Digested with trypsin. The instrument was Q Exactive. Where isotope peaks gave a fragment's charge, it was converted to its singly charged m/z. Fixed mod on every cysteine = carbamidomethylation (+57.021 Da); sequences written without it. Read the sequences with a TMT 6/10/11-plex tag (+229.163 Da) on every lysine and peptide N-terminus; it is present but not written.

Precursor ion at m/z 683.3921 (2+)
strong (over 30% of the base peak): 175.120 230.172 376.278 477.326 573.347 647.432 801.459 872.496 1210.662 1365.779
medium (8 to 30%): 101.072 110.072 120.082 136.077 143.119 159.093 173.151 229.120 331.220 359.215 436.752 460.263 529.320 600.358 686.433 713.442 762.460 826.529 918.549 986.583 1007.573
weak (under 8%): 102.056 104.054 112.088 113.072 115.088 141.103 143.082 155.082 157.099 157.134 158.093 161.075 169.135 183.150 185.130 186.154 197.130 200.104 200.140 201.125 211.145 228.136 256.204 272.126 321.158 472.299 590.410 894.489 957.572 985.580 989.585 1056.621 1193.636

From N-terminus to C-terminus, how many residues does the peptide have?
The peptide is 10 residues long.

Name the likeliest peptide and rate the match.
1. ELGAILMAYR (prob. 99%)

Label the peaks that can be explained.
175.120 y1 | 894.489 y8 | 1007.573 y9 | 359.215 b1 | 472.299 b2 | 529.320 b3 | 600.358 b4 | 713.442 b5 | 826.529 b6 | 957.572 b7 | 158.093 y1-NH3 | 321.158 y2-NH3 | 331.220 a1 | 1365.779 precursor | 102.056 E immonium | 104.054 M immonium | 112.088 R-NH3 immonium | 136.077 Y immonium | 230.172 tag ion